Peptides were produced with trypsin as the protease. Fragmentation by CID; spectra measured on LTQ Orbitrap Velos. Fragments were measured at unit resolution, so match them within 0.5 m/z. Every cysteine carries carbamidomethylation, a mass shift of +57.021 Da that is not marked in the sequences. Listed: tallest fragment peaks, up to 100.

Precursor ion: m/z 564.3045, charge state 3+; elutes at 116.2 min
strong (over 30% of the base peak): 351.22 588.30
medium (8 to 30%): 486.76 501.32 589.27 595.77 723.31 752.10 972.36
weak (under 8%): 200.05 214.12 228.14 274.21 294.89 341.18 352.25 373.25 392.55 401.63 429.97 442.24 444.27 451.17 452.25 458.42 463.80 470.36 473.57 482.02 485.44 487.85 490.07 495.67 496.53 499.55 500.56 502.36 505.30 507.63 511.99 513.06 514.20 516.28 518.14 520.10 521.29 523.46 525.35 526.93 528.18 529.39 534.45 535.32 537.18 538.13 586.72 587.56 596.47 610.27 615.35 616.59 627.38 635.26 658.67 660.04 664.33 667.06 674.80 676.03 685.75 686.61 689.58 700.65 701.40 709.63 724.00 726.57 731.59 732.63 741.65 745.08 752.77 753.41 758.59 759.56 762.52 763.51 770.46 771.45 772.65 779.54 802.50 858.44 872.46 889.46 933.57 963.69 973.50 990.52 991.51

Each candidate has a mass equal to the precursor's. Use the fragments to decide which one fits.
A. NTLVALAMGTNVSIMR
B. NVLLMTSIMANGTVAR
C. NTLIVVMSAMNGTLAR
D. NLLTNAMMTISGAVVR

Answer: D

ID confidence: 0.99
Ion assignments: 228.14 is b2 | 274.21 is y2 | 341.18 is b3 | 351.22 is y7^2 | 373.25 is y3 | 442.24 is b4 | 444.27 is y4 | 486.76 is b9-18^2 | 501.32 is y5 | 502.36 is y5 isotope | 588.30 is y6 | 589.27 is y6 isotope | 595.77 is b11^2 | 627.38 is b6 | 701.40 is y7 | 723.31 is y14-18^2 | 802.50 is y8 | 889.46 is b8 | 933.57 is y9 | 990.52 is b9 | 991.51 is b9 isotope